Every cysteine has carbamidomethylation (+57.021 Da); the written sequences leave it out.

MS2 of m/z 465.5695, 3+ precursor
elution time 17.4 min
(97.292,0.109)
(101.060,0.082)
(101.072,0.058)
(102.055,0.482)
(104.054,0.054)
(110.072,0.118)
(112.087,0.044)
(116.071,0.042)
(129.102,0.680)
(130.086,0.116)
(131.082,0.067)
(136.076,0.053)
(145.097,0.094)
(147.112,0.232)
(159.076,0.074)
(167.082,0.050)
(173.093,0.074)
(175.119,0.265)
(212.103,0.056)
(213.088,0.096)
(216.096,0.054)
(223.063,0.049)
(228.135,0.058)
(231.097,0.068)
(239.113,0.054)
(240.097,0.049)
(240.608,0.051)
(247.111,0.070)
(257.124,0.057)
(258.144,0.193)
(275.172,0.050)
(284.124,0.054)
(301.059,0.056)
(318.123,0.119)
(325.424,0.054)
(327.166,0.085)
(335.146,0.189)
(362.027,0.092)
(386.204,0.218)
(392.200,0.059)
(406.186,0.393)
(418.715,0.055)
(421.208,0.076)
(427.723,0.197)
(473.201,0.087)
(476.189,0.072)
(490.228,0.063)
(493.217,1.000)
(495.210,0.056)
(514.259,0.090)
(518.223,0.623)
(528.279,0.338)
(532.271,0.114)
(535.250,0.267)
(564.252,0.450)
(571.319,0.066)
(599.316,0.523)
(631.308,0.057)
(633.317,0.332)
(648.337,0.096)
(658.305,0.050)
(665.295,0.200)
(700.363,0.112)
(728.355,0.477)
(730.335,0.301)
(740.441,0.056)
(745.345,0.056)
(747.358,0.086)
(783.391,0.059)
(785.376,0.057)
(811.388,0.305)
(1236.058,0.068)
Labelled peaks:
Imm-Q	101.072
Imm-E	102.055
y1-H2O+	129.102
y1-NH3+	130.086
Imm-Y	136.076
y1+	147.112
y2-NH3+	258.144
y2+	275.172
y3-NH3+	386.204
b3+	421.208
internal NTEQ	473.201
y4-H2O+	514.259
b4-NH3+	518.223
y4+	532.271
b4+	535.250
b5-NH3+	631.308
y5+	633.317
b5+	648.337
y6-NH3+	730.335
b6-NH3+	745.345
y6+	747.358
Candidate peptides: {"KYENLNTEQQK": "high"}
Modified residues: none
Chemical formula: C59H95N17O22
Precursor error: +2.1 ppm
Share of listed intensity explained: 38%
Bonds covered: 7 of 10
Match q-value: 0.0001
Precursor neutral mass: 1393.687 Da

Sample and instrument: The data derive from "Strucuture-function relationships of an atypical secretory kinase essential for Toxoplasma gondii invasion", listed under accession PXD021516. The analysed material came from Toxoplasma gondii GT1. Proteins were proteolysed with trypsin. Instrument for these spectra: Q Exactive Plus.